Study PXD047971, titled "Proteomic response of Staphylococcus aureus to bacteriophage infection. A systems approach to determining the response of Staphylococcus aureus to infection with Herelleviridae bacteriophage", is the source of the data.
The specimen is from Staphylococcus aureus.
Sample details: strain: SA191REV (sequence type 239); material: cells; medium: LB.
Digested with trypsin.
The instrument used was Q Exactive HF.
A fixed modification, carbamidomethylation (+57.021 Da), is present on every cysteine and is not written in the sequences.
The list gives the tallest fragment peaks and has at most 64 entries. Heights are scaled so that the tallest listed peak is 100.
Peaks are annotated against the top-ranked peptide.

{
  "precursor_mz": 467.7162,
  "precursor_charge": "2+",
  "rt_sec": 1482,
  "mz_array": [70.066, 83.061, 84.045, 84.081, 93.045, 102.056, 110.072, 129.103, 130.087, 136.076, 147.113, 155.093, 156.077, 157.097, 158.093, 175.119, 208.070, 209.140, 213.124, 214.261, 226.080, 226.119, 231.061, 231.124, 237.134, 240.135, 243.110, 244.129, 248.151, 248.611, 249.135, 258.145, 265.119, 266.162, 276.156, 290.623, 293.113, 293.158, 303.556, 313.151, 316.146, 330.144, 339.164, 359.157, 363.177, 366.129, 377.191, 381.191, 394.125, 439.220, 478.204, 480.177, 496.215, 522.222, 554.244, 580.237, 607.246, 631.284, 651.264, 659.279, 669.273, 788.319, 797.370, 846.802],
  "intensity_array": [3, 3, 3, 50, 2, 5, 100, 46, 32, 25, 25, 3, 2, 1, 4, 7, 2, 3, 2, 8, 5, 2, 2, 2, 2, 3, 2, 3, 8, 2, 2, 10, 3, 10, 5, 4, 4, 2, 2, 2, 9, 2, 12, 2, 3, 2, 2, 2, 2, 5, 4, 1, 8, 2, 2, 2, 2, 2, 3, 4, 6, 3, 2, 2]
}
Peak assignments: y1 +K 147.113 | y2 +E 276.156 | y3 +Y 439.220 | y4 +D 554.244 | y5 +D 669.273 | y6 +K 797.370 | b2 +HK 266.162 | b3 +D 381.191 | b4 +D 496.215 | b4²⁺ 248.611 | b5 +Y 659.279 | b5²⁺ 330.144 | b6 +E 788.319 | y1-H2O 129.103 | y1-NH3 130.087 | y2-H2O 258.145 | y5-H2O 651.264 | b2-H2O 248.151 | b2-NH3 249.135 | b3-H2O 363.177 | b4-H2O 478.204 | a5 631.284 | int DD 231.061 | int KD 244.129 | int YE-CO 265.119 | int YE 293.113 | int KDD 359.157 | int DDY 394.125 | int KDDY 522.222 | imm(E-H2O) 84.045 | imm(K-NH3) 84.081 | imm(E) 102.056 | imm(H) 110.072 | imm(Y) 136.076
Assignment: HKDDYEK - 0.99
Modifications: none
Formula: C40H59N11O15
Monoisotopic mass: 933.4192 Da
Explained intensity: 80%
Bond coverage: 6 of 6
Order not fixed by the main ion series: none